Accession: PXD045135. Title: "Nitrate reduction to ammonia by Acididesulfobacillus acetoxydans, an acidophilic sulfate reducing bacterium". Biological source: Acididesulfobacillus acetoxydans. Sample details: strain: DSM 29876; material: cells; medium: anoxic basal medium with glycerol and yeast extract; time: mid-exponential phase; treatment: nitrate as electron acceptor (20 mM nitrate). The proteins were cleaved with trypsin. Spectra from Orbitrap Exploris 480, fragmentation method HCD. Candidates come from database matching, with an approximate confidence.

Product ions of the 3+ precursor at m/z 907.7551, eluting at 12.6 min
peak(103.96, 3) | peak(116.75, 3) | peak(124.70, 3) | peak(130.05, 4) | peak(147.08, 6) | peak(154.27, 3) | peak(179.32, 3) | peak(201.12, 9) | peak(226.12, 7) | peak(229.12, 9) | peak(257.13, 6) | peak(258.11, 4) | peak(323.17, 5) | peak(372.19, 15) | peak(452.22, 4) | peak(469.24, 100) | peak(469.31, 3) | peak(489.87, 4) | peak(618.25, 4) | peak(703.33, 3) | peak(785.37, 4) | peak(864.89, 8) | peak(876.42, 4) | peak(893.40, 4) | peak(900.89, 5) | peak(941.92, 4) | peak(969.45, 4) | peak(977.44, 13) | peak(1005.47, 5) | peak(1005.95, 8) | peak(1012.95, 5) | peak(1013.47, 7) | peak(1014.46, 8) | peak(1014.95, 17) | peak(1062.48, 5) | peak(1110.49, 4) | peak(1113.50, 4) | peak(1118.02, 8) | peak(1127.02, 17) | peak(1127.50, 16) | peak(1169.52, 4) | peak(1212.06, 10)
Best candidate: EVAPGYNDHTRNNPGYNQPQPPQQ
Confidence in the match: 0.90
Calculated mass: 2720.2328 Da
Bonds covered: 6 of 23
From protein: Catalase (DEACI_1296, A0A8S0VWA6)
Interpreted peaks: 147.08 y1, 372.19 y3, 469.24 y4, 229.12 b2, 893.40 b16^2, 1014.46 b18^2, 1127.02 b20^2, 130.05 y1-17, 257.13 y2-18, 258.11 y2-17, 452.22 y4-17, 941.92 b17-17^2, 201.12 a2, 226.12 int(QP), 323.17 int(PQP)